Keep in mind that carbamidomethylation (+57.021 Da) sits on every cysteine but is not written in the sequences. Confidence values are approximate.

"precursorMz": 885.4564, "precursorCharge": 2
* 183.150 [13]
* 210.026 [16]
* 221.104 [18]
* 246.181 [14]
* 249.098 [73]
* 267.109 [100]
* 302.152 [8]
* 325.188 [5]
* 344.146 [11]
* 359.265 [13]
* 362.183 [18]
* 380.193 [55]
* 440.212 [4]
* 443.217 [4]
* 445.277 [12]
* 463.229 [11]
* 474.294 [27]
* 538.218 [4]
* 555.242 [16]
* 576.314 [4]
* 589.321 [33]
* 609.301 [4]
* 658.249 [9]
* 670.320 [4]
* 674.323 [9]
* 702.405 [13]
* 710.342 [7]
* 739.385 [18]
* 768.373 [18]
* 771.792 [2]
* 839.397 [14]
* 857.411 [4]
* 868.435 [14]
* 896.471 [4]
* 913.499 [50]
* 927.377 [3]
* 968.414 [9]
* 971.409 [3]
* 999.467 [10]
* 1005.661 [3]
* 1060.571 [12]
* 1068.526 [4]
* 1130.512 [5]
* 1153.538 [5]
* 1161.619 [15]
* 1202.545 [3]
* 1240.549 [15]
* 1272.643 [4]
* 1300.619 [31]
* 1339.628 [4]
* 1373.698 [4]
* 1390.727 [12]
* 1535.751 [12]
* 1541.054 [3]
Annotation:
246.181,y2
359.265,y3
474.294,y4
589.321,y5
702.405,y6
913.499,y8
1060.571,y9
1161.619,y10
1390.727,y12
267.109,b2
380.193,b3
609.301,b5
710.342,b6
857.411,b7
1068.526,b9
896.471,y8-NH3
1272.643,y11-NH3
1373.698,y12-NH3
249.098,b2-H2O
362.183,b3-H2O
463.229,b4-H2O
839.397,b7-H2O
325.188,internal PNI
344.146,internal IN(deam)D
440.212,internal PNIN(deam)
443.217,internal N(deam)DLV
555.242,internal PNIN(deam)D
Call: EHITQTFPNIN(deam)DLVK
Est. probability: 99%
Theoretical neutral mass: 1768.8996 Da | Error: -0.7 ppm | Matched intensity: 68% | Bond coverage: 10 of 14 | Observed mass: 1768.898 Da | Stretches of unproven order: E1-H2, T4-Q5, P8-N9, V14-K15

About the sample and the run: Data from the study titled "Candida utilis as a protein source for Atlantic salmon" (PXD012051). The sample originates from Salmo salar. Sample conditions: material: blood plasma. Digestion: trypsin. Data acquired on Q Exactive.